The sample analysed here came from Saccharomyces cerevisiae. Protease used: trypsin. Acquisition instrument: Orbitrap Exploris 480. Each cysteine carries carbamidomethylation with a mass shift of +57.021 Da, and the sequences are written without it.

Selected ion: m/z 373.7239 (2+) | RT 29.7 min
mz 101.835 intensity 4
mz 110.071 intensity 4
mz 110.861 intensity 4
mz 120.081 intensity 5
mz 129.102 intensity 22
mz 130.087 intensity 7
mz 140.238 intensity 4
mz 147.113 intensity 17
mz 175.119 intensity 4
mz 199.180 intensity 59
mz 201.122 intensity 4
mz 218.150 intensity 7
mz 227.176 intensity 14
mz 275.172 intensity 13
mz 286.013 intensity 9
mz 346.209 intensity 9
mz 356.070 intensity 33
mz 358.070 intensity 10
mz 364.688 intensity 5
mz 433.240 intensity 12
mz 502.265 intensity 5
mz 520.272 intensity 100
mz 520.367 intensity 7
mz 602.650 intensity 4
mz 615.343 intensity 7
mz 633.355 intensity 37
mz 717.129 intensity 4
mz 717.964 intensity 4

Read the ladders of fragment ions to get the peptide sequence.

The neutral mass of the precursor (m/z 373.7239, 2+) is 745.433 Da.

We read the y series from the C-terminus, starting from water plus a proton (19.018):
y1 147.113: +128.095 = K
y2 218.150: +71.037 = A
y3 275.172: +57.022 = G
y4 346.209: +71.037 = A
y5 433.240: +87.031 = S
y6 520.272: +87.032 = S
y7 633.355: +113.083 = L/I
MH+ minus the last y ion: 113.09 = L/I

The peptide assignment is LLSSAGAK, for which the calculated mass is 745.433 Da. Caveat: nothing in these steps tells L from I.

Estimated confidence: very high
Ion assignments:
  520.272 y6
  199.180 a2
  633.355 y7
  129.102 y1-H2O
  147.113 y1
  227.176 b2
  275.172 y3
  433.240 y5
  346.209 y4
  130.087 y1-NH3
  615.343 y7-H2O
  218.150 y2
  502.265 y6-H2O
  201.122 y2-NH3